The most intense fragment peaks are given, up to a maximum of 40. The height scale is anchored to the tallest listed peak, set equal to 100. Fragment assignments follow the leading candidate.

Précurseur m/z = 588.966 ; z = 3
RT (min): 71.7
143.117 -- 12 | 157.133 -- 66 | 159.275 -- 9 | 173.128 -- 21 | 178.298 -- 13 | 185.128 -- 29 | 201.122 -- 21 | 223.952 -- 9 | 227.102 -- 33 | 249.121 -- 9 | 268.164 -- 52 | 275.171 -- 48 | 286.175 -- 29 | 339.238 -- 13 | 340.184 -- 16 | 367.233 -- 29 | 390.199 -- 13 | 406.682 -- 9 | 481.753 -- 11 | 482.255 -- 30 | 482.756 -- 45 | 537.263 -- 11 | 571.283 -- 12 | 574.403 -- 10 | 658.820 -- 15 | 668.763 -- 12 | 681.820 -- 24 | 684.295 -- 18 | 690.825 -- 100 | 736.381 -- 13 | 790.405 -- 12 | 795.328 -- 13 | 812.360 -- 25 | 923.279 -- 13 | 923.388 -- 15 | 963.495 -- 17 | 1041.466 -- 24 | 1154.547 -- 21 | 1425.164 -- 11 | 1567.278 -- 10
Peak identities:
* 275.17 = y2
* 390.20 = y3
* 537.26 = y4
* 684.30 = y5
* 812.36 = y6
* 406.68 = y6²⁺
* 1041.47 = y8
* 1154.55 = y9
* 690.83 = y11²⁺
* 185.13 = b2
* 286.18 = b3
* 795.33 = y6-NH3
* 923.39 = y7-NH3
* 681.82 = y11-H2O²⁺
* 268.16 = b3-H2O
* 367.23 = b4-H2O
* 157.13 = a2
* 173.13 = int(TV-CO)
* 201.12 = int(TV)
* 227.10 = int(PE)
* 340.18 = int(PEL)
Rank 1: ALTVPELTQQM[Oxidation]FDAK[Carbamidomethyl] (prob. 0.65); alternatively ALTVPELTQQM[Oxidation]FD[Carbamidomethyl]AK (prob. 0.05)
Measured neutral mass: 1763.876 Da

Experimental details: Derived from Homo sapiens. Cleaved with trypsin. Mass spectrometer Orbitrap Fusion Lumos, fragmentation HCD.